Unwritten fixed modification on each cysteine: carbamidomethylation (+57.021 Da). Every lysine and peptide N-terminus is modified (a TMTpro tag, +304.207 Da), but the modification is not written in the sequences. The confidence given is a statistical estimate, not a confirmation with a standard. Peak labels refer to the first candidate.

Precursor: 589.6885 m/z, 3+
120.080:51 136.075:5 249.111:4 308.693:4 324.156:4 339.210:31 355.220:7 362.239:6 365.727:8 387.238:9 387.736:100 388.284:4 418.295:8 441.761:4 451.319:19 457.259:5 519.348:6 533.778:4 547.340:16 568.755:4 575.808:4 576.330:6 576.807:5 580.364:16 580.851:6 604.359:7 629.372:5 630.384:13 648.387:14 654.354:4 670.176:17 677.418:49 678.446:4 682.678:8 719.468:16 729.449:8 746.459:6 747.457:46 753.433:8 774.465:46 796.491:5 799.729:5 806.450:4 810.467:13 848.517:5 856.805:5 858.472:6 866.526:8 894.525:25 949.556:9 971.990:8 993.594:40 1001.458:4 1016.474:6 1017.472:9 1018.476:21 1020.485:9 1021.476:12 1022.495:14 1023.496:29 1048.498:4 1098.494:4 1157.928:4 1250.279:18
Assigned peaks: 387.74 = y4²⁺, 120.08 = F immonium, 677.42 = y3, 747.46 = b4, 774.47 = y4, 993.59 = b6, 339.21 = y3²⁺, 894.53 = b5, 451.32 = y1, 547.34 = b2, 580.36 = y2, 648.39 = b3, 630.38 = b3-H2O, 418.30 = b1, 866.53 = a5, 729.45 = b4-H2O, 519.35 = a2, 324.16 = int PPE
Assignment: LETVFVPPEK
Confidence: high, 99%
Alternative assignments: -
Theoretical neutral mass: 1766.0475 Da | Matched intensity: 58% | Bonds covered: 9 of 9 | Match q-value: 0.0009 | Species: Homo sapiens | Measured neutral mass: 1766.044 Da | Stretches of unproven order: none

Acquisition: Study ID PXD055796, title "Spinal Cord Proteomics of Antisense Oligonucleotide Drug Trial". Taxon: Homo sapiens. Conditions of this sample: run type: fraction series; material: spinal cord tissue; extract: high-pH reversed-phase peptide fraction; fraction: 05. The peptides result from digestion with trypsin. The peptide ions were fragmented by HCD; the mass spectrometer was Orbitrap Astral.